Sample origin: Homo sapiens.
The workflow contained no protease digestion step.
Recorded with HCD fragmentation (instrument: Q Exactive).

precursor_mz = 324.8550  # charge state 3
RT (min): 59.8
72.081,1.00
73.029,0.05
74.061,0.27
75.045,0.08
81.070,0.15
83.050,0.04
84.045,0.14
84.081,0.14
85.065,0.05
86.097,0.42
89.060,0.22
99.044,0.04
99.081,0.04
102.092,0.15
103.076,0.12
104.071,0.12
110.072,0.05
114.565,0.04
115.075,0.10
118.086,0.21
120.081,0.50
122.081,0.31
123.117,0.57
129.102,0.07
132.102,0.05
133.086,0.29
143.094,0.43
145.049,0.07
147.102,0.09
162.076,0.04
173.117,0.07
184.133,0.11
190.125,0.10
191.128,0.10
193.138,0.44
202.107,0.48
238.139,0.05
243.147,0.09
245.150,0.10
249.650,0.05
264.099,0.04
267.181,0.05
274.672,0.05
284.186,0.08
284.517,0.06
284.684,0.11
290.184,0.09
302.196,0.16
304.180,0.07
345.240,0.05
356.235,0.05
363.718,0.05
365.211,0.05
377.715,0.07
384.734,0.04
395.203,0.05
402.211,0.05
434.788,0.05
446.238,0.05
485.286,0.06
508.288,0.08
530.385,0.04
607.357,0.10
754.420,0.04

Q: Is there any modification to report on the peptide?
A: No.

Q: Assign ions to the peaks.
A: 118.086: y1 +V, 395.203: b3 +KEH, 508.288: b4 +L, 607.357: b5 +V, 304.180: b5++, 754.420: b6 +F, 377.715: b6++, 72.081: Imm-V, 74.061: Imm-T, 84.045: Imm-E-H2O, 84.081: Imm-K-NH3, 86.097: Imm-L/I, 110.072: Imm-H, 120.081: Imm-F

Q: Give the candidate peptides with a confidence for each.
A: KEHLVFTV
Conf.: 99%

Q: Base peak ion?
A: Peak m/z 72.081 -> Imm-V: the immonium ion of valine.

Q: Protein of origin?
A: Mucosa-associated lymphoid tissue lymphoma translocation protein 1 (MALT1, Q9UDY8), residues 679 to 686.

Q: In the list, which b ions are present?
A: b3, b4, b5 and b6.